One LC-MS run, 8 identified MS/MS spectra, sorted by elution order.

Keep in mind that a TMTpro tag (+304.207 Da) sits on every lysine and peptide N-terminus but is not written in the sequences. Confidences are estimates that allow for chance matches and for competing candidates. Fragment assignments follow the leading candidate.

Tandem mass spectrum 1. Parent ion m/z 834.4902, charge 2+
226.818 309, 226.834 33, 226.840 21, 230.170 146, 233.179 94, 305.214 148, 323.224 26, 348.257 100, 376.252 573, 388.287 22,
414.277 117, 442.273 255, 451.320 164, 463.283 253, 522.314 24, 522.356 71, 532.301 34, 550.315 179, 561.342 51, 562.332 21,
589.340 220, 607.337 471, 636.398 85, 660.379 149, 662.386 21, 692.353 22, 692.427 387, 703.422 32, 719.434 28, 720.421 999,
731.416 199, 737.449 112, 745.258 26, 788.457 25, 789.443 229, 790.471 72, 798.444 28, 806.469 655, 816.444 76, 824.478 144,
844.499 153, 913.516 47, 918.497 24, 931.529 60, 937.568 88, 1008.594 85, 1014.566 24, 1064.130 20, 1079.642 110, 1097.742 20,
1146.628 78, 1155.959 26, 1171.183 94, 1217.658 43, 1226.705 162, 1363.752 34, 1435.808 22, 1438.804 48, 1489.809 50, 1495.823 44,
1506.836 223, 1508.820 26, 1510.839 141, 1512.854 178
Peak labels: intact tag at 305.214, a1 at 414.277, b1 at 442.273, y1 at 451.320, y2 at 522.356, a2 at 561.342, b2 at 589.340, y3 at 636.398, b3 at 660.379, a4 at 703.422, y4-H2O at 719.434, y4-NH3 at 720.421, b4 at 731.416, y4 at 737.449, y5-H2O at 806.469, y5 at 824.478, b5 at 844.499, b6-H2O at 913.516, b6 at 931.529, y6 at 937.568, y7 at 1008.594, b7-H2O at 1014.566, y8 at 1079.642, b8 at 1146.628, b9 at 1217.658, y9 at 1226.705
Match: HFAALSTNAK
Confidence in the match: confident

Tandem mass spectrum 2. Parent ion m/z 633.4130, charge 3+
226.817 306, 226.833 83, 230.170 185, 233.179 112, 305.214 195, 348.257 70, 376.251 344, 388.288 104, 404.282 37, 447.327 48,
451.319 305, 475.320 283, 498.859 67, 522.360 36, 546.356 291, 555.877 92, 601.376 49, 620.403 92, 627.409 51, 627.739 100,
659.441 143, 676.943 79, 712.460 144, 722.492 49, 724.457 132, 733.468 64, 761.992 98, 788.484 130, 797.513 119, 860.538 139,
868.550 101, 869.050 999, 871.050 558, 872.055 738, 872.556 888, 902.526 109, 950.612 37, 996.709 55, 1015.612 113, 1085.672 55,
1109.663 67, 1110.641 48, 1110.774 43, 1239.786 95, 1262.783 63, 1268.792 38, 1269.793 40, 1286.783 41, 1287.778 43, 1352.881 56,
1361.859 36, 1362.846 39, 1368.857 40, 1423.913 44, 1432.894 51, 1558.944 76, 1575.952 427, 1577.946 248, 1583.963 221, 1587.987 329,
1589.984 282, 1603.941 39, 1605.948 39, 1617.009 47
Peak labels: intact tag at 305.214, a1 at 348.257, b1 at 376.251, a2 at 447.327, y1 at 451.319, b2 at 475.320, y3++ at 498.859, b3 at 546.356, y4++ at 555.877, y5++ at 620.403, prec-H2O+++ at 627.409, prec-NH3+++ at 627.739, b4 at 659.441, y6++ at 676.943, y7++ at 712.460, b8++ at 724.457, y8++ at 761.992, b5 at 788.484, b6 at 902.526, y3 at 996.709, b7 at 1015.612, y5 at 1239.786, y6 at 1352.881, y7 at 1423.913
Match: AVAIENLKK
Confidence in the match: confident

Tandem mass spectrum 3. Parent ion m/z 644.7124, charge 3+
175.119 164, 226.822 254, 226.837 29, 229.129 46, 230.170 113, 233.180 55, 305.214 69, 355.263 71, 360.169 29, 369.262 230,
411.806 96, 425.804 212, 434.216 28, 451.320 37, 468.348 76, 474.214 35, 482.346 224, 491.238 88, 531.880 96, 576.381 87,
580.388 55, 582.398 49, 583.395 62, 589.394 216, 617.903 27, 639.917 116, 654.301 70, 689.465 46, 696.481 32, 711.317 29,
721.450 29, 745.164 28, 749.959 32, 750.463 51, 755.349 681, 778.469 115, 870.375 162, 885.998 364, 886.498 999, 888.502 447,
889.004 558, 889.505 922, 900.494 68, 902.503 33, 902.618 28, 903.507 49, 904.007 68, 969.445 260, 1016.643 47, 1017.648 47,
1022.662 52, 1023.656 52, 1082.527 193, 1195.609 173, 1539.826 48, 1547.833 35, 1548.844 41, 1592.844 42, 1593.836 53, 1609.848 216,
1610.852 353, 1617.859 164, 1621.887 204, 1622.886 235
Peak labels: y1 at 175.119, y2-NH3 at 229.129, intact tag at 305.214, y3-NH3 at 360.169, b1++ at 369.262, b2++ at 425.804, y4 at 434.216, y5-NH3 at 474.214, b3++ at 482.346, y5 at 491.238, b4++ at 531.880, b5-H2O++ at 580.388, b5++ at 589.394, b6++ at 639.917, y6 at 654.301, b7++ at 721.450, b8++ at 749.959, b8++ M+1 at 750.463, y7 at 755.349, b9++ at 778.469, y8 at 870.375, y9 at 969.445, y10 at 1082.527, y11 at 1195.609
Match: KIIVDTYGGMAR
Confidence in the match: confident

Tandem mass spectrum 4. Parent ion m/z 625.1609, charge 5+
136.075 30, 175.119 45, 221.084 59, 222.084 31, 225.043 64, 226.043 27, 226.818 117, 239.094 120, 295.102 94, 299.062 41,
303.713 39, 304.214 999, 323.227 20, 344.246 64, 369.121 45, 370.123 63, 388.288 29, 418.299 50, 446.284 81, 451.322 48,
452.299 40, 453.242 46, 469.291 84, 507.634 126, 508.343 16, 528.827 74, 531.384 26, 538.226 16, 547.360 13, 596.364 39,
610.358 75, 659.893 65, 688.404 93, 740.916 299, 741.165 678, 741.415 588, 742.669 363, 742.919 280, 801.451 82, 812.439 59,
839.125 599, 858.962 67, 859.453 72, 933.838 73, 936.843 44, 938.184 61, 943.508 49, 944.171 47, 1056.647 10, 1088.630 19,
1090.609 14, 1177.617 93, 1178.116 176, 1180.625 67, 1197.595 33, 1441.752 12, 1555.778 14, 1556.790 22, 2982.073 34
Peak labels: imm. Y at 136.075, y1 at 175.119, y2++ at 304.214, b3++ at 344.246, b1 at 418.299, y9+++ at 469.291, y10+++ at 507.634, b7++ at 528.827, b2 at 531.384, b8++ at 610.358, b9++ at 659.893, b10++ at 688.404, b12++ at 801.451, y19+++ at 812.439, b20+++ at 839.125, b13++ at 858.962, b7 at 1056.647
Match: IIRPSANYVGPEDRPFVALDKR
Confidence in the match: confident

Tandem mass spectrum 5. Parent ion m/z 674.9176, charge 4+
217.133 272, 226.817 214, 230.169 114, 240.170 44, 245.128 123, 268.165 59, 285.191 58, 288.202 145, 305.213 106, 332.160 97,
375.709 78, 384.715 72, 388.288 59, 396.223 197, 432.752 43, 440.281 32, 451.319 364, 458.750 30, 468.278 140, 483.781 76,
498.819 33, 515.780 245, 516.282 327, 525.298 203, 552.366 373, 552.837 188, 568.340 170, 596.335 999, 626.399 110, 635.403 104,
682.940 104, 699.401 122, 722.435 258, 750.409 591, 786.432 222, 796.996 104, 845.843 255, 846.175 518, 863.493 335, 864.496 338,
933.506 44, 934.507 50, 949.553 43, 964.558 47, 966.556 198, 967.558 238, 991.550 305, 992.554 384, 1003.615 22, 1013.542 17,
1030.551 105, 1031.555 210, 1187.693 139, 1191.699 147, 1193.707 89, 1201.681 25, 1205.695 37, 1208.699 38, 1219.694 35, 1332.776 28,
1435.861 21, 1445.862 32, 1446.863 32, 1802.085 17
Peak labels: y2 at 288.202, intact tag at 305.213, b4++ at 498.819, y7++ at 552.837, b7++ at 626.399, b8++ at 682.940, b10++ at 796.996, y6 at 1003.615, y8-H2O at 1201.681, y8 at 1219.694, y9 at 1332.776, y10 at 1445.862, y10 M+1 at 1446.863
Match: TGKTAAILLDTKGPEIR
Confidence in the match: probable
Probable co-eluting peptide: YGAPGLQPFSM[Oxidation]TK (3+, m/z 674.37): y1 at 451.319, b2 at 525.298, y2 at 552.366, b3 at 596.335, y3 at 699.401, b5 at 750.409, y4 at 786.432, b6 at 863.493, y5 at 933.506, b7 at 991.550, y6 at 1030.551

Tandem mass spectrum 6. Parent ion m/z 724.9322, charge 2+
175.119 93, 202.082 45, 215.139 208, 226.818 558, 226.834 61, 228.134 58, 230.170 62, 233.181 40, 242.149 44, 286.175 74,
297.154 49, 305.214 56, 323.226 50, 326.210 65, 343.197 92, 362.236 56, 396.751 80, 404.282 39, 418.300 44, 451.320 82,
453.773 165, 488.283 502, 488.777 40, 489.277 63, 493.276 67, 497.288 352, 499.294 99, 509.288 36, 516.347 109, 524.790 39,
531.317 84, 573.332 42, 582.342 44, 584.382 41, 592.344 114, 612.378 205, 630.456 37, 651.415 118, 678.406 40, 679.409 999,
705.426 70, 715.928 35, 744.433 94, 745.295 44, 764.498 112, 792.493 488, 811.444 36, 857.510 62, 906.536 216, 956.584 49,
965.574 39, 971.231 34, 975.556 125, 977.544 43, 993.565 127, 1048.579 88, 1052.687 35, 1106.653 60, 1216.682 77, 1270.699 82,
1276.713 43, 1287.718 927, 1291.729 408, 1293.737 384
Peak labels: y1 at 175.119, intact tag at 305.214, b1 at 362.236, b2 at 493.276, b3 at 592.344, b4 at 705.426, prec-H2O++ at 715.928, y8 at 744.433, y9 at 857.510, y10 at 956.584, b8 at 977.544, b9 at 1048.579
Match: GMVLTGGGALLR
Confidence in the match: probable

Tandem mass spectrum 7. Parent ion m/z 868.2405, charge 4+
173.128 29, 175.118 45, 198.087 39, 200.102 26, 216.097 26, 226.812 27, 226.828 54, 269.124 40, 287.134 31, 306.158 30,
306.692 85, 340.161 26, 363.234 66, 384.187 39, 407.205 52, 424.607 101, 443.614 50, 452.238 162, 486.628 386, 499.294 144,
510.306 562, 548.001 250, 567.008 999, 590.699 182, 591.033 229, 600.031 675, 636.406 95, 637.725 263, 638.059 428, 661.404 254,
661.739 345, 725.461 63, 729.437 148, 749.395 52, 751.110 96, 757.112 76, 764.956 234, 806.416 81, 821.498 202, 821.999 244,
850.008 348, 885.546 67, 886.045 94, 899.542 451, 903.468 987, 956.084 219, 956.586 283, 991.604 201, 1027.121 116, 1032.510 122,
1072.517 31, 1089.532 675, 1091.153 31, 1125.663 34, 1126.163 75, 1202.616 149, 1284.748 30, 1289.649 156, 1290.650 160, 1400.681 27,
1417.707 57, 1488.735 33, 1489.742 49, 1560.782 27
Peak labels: y1 at 175.118, int QS-H2O at 198.087, int AQ at 200.102, int QS at 216.097, int AQS-H2O at 269.124, int AQS at 287.134, y2 at 306.158, b3++ at 306.692, b4++ at 363.234, int PGTQ at 384.187, y3 at 407.205, b6+++ at 424.607, b7+++ at 443.614, y8++ at 452.238, b8+++ at 486.628, b2 at 499.294, b9+++ at 510.306, b10+++ at 548.001, b11+++ at 567.008, b12+++ at 600.031, b6++ at 636.406, b13+++ at 637.725, b13+++ M+1 at 638.059, b14+++ at 661.404, b14+++ M+1 at 661.739, b4 at 725.461, b8++ at 729.437, y6 at 749.395, b9++ at 764.956, y7 at 806.416, b10++ at 821.498, b10++ M+1 at 821.999, b11++ at 850.008, b12++ at 899.542, y8 at 903.468, b13++ at 956.084, b13++ M+1 at 956.586, b14++ at 991.604, b15++ at 1027.121, y9 at 1032.510, y10 at 1089.532, b16++ at 1091.153, b17-H2O++ at 1125.663, b17-NH3++ at 1126.163, y11 at 1202.616, y12 at 1289.649, y12 M+1 at 1290.650, y13-NH3 at 1400.681, y13 at 1417.707, y14 at 1488.735, y14 M+1 at 1489.742
Match: GHIINKGEAIGVIAAQSIGEPGTQLTMR
Confidence in the match: confident

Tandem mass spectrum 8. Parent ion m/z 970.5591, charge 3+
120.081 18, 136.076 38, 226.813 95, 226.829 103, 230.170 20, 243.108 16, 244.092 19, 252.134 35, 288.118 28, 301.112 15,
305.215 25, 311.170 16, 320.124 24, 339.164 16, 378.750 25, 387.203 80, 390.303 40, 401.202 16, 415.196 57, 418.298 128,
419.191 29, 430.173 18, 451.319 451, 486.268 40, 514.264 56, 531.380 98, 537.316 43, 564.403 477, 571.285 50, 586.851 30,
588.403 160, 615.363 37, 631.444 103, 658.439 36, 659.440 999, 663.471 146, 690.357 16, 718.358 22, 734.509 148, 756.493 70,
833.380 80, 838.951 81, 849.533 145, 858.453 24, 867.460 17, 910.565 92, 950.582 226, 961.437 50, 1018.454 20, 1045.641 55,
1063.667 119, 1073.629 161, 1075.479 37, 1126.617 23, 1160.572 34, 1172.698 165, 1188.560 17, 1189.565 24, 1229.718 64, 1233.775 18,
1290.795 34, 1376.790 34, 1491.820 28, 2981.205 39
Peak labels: imm. F at 120.081, imm. Y at 136.076, int QGG at 243.108, int DQ at 244.092, int PPG at 252.134, int TDA at 288.118, int DQG at 301.112, intact tag at 305.215, int GFD at 320.124, a1 at 390.303, int LTDA at 401.202, int PPGY at 415.196, b1 at 418.298, int VGFD at 419.191, y1 at 451.319, int PPGYV at 514.264, b2 at 531.380, y2 at 564.403, int PPGYVG at 571.285, b3 at 588.403, a4 at 631.444, b4 at 659.440, y3 at 663.471, y4 at 734.509, b5 at 756.493, y5 at 849.533, b7 at 910.565, y6 at 950.582, a8 at 1045.641, y7 at 1063.667, b8 at 1073.629, b9 at 1172.698, b10 at 1229.718, y9 at 1233.775, y10 at 1290.795, b11 at 1376.790, b12 at 1491.820
Match: LIGAPPGYVGFDQGGLLTDAVIK
Confidence in the match: confident

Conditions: Proteins were subjected to digestion with trypsin. For these measurements the instrument was Orbitrap Fusion Lumos.